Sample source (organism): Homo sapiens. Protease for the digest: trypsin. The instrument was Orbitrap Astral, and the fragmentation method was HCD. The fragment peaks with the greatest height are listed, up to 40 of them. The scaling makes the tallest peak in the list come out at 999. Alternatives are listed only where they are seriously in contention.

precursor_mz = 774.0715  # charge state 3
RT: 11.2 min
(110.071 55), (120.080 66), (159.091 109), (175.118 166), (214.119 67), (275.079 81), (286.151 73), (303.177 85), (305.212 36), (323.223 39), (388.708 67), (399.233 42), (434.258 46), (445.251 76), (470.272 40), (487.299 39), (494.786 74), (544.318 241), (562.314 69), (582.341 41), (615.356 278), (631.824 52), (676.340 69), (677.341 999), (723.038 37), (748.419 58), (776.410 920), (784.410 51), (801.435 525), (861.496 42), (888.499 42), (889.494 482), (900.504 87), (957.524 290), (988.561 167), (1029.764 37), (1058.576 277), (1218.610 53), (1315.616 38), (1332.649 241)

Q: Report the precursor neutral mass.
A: Take the m/z, subtract 1.00728, multiply what remains by 3, and you get 2319.193 Da.

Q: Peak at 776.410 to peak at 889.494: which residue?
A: The interval measures 113.084 and matches leucine or isoleucine (L/I), residue mass 113.084.

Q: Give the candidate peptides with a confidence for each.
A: (tmtpro)-EGADVIVNC(cam)TGVWAGALQR [almost certain, 99%]

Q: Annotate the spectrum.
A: 159.09 = imm. W, 175.12 = y1+, 214.12 = internal VN, 275.08 = internal NC(cam), 286.15 = y2-NH3+, 303.18 = y2+, 305.21 = whole tag, 399.23 = y3-NH3+, 434.26 = b1+, 470.27 = y4-NH3+, 487.30 = y4+, 544.32 = y5+, 562.31 = b3+, 615.36 = y6+, 677.34 = b4+, 748.42 = a5+, 776.41 = b5+, 784.41 = y7-NH3+, 801.44 = y7+, 861.50 = a6+, 889.49 = b6+, 900.50 = y8+, 957.52 = y9+, 988.56 = b7+, 1058.58 = y10+, 1218.61 = y11+, 1315.62 = y12-NH3+, 1332.65 = y12+

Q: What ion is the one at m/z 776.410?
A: m/z 776.410 is due to b5+, that is, the first 5 residues (EGADV), charge 1+.

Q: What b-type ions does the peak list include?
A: b1, b3, b4, b5, b6 and b7.

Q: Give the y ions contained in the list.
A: y1, y2, y4, y5, y6, y7, y8, y9, y10, y11 and y12.